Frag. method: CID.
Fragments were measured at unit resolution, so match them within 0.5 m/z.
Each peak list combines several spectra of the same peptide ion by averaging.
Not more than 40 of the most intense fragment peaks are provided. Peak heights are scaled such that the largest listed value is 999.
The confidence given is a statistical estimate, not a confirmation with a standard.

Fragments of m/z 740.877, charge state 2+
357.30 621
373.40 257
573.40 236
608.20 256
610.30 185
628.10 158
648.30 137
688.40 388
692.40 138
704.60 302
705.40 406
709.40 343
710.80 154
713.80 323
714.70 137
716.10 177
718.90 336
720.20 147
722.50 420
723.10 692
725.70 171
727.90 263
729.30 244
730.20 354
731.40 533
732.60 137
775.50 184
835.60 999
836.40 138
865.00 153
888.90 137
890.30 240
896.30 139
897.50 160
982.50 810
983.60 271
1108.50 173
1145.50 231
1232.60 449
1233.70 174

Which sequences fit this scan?
FTSYFFDSLVVR [very high, 99%]

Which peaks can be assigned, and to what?
373.40,y3
573.40,y5
688.40,y6
731.40,p-H2O^2+
835.60,y7
836.40,y7 13C
890.30,b7-H2O
982.50,y8
983.60,y8 13C
1108.50,b9
1145.50,y9
1232.60,y10
1233.70,y10 13C

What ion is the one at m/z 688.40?
m/z 688.40 is identified as y6, representing the last 6 residues (DSLVVR), charge 1+.